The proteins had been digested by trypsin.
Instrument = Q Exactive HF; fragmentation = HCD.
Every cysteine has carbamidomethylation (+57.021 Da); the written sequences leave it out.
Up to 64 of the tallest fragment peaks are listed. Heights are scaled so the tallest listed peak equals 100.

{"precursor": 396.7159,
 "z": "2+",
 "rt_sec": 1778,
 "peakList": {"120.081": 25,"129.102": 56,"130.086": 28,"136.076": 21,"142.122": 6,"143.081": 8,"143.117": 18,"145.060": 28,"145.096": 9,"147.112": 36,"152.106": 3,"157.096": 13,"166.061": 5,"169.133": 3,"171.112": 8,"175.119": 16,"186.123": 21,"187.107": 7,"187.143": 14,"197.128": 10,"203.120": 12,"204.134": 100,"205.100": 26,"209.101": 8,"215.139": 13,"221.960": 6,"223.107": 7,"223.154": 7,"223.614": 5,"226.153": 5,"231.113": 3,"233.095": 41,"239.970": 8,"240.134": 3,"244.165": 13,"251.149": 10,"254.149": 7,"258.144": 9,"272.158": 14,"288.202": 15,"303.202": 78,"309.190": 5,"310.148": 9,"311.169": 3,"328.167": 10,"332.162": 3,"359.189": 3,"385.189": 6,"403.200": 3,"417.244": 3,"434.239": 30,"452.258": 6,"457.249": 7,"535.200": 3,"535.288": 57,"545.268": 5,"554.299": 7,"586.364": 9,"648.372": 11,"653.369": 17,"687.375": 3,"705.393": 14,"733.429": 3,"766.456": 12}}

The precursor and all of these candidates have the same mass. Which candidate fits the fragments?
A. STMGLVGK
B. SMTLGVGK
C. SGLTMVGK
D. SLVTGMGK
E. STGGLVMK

Chosen: C (SGLTMVGK).

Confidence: secure
Fragment ions:
y1-H2O: 129.102
y1-NH3: 130.086
internal GL-CO: 143.117
b2: 145.060
y1: 147.112
internal VG: 157.096
internal GL: 171.112
y2-H2O: 186.123
y2-NH3: 187.107
internal LT-CO: 187.143
internal LT-H2O: 197.128
internal MV-CO: 203.120
y2: 204.134
internal TM-CO: 205.100
internal LT: 215.139
internal MV: 231.113
internal TM: 233.095
b3-H2O: 240.134
internal GLT-H2O: 254.149
b3: 258.144
internal GLT: 272.158
y3: 303.202
internal TMV: 332.162
b4: 359.189
internal GLTM: 403.200
y4: 434.239
y5: 535.288
y6: 648.372
y7: 705.393